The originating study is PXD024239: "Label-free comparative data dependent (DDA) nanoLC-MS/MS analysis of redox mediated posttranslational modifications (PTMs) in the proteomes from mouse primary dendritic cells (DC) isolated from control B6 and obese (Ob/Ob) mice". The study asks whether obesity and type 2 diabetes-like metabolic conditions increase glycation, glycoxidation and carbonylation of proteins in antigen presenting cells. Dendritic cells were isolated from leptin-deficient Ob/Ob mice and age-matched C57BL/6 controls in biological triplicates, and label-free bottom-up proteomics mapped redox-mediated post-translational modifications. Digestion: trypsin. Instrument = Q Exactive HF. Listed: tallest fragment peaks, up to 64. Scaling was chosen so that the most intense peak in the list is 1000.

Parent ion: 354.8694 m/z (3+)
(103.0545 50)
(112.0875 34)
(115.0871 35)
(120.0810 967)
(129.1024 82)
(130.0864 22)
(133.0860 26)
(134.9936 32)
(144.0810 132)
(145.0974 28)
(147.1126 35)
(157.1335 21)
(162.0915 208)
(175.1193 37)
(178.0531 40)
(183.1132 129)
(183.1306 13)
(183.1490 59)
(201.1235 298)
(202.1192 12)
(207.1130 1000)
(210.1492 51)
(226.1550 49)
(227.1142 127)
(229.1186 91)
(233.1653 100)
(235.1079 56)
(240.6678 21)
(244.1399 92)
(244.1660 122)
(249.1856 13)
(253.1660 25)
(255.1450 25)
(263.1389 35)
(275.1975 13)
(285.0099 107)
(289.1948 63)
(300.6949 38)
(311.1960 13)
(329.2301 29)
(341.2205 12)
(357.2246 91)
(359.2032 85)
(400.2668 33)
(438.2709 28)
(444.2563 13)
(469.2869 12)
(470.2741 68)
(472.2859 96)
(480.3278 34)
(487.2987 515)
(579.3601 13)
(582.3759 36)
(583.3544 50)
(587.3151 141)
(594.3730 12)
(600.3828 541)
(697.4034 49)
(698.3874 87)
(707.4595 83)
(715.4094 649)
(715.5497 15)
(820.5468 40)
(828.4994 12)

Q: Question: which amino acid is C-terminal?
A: Lysine (K)

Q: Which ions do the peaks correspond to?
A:
Imm-R-17	112.0875
Imm-F	120.0810
y1-18	129.1024
y1-17	130.0864
y1	147.1126
int(IS-18)	183.1132
int(IS)	201.1235
a2	207.1130
y2-18	226.1550
int(LD)	229.1186
b2	235.1079
int(SR)	244.1399
y2	244.1660
y5^2+	300.6949
int(ISR)	357.2246
y3	400.2668
y4-18	469.2869
y4-17	470.2741
y4	487.2987
y5-18	582.3759
y5-17	583.3544
y5	600.3828
y6-18	697.4034
y6-17	698.3874
y6	715.4094
y7	828.4994

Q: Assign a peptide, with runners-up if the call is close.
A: SFLDISRPK (confidence 99%)

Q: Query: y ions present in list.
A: y1, y2, y3, y4, y5, y6 and y7.

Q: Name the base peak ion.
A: It is a2 at m/z 207.1130: the first 2 residues (SF), charge 1+, minus CO.

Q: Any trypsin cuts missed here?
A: Missed cleavages: none.